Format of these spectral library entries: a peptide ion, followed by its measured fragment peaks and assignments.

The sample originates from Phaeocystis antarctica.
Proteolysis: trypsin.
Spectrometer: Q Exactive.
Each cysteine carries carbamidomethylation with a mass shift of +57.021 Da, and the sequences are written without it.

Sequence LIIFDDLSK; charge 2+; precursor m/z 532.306
(86.097,100) <Imm-L/I>
(199.180,50) <a2>
(227.175,15) <b2>
(837.436,12) <y7>
(120.081,12) <Imm-F>
(724.351,10) <y6>
(378.130,8) <internal-FDD>
(234.144,7) <y2>
(491.214,6) <internal-IFDD>
(577.284,6) <y5>
(347.229,5) <y3>
(147.113,5) <y1>
(233.164,5) <internal-IF-CO>
(129.102,5) <y1-H2O>
(84.081,5) <Imm-K-NH3>
(462.257,4) <y4>
(110.071,4)
(136.076,3)
(101.071,3)
(261.160,3) <internal-IF>
(159.092,3)
(219.149,2)
(92.015,2)
(344.145,2) <internal-DDL>
(84.045,2)
(201.123,2) <internal-LS>
(130.086,2) <y1-NH3>
(175.118,2)
(216.135,1) <y2-H2O>
(143.118,1)
(463.213,1)
(229.119,1) <internal-DL>
(159.076,1)
Match confidence: 99%

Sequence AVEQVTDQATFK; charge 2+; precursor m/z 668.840
(143.117,100) <a2>
(171.112,63) <b2>
(185.164,56)
(810.394,53) <y7>
(129.102,48) <y1-H2O>
(147.112,46) <y1>
(213.159,43)
(240.097,41) <internal-EQ-H2O>
(258.108,30) <internal-EQ>
(909.471,29) <y8>
(129.066,29)
(101.071,26) <Imm-Q>
(102.055,25) <Imm-E>
(136.075,25)
(709.350,24) <y6>
(130.086,21) <y1-NH3>
(175.118,20)
(201.123,20) <internal-VT>
(120.081,19) <Imm-F>
(294.180,19) <y2>
(594.322,18) <y5>
(395.227,17) <y3>
(110.071,15)
(1010.528,15)
(357.249,14)
(212.102,14)
(373.217,14)
(910.462,13)
(1166.550,13)
(1123.594,13)
(466.264,12) <y4>
(769.379,12)
(300.155,12) <b3>
(577.296,12) <y5-NH3>
(183.112,12) <internal-VT-H2O>
(260.196,11)
(133.043,11)
(147.076,10)
(166.086,10)
(311.170,10)
Match confidence: 99%

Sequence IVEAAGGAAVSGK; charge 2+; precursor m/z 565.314
(86.097,100) <Imm-L/I>
(185.165,82) <a2>
(213.159,38) <b2>
(129.102,28) <y1-H2O>
(291.166,23) <y3>
(84.081,22) <Imm-K-NH3>
(646.351,22) <y8>
(917.464,20) <y11>
(717.387,18) <y9>
(788.425,16) <y10>
(136.076,16)
(102.055,13) <Imm-E>
(110.071,13)
(193.097,13)
(342.202,11) <b3>
(461.269,10) <y5>
(175.119,9)
(229.118,9) <internal-VE>
(201.087,8) <internal-EA>
(589.328,8) <y7>
(147.112,8) <y1>
(84.045,8) <Imm-E-H2O>
(257.124,8) <internal-AAGG>
(101.071,7)
(173.092,7) <internal-EA-CO>
(328.161,7)
(390.234,7) <y4>
(300.156,7) <internal-VEA>
(201.123,6) <internal-VE-CO>
(439.191,6)
(115.087,6)
(187.143,6)
(130.086,6) <y1-NH3>
(272.123,6) <internal-EAA>
(134.045,5)
(699.373,5) <y9-H2O>
(204.134,5) <y2>
(235.092,5)
(368.155,4)
(899.447,3)
Match confidence: 99%

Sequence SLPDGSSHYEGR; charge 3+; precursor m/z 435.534
(173.128,100) <a2>
(110.072,40) <Imm-H>
(129.102,36)
(524.248,24) <y4>
(504.212,20) <y9 2+>
(232.141,20) <y2>
(175.119,19) <y1>
(446.699,18) <y8 2+>
(136.076,16) <Imm-Y>
(120.081,15)
(185.092,15) <internal-PD-CO>
(369.162,13)
(201.124,13) <b2>
(213.087,12) <internal-PD>
(329.194,11)
(171.149,11)
(331.155,11) <y5 2+>
(552.737,11) <y10 2+>
(147.113,10)
(1007.408,10) <y9>
(661.297,9) <y5>
(892.388,9) <y8>
(361.182,9) <y3>
(748.333,8) <y6>
(143.118,8)
(158.091,7) <y1-NH3>
(130.086,7)
(101.071,7)
(270.109,7) <internal-PDG>
(368.829,7) <y10 3+>
(141.102,6)
(92.015,4)
(199.143,4)
(671.341,4)
(374.672,4) <y6 2+>
(112.087,4) <Imm-R-NH3>
(437.692,3) <y8-H2O 2+>
(115.086,3)
(102.055,3) <Imm-E>
(155.081,3)
Match confidence: 99%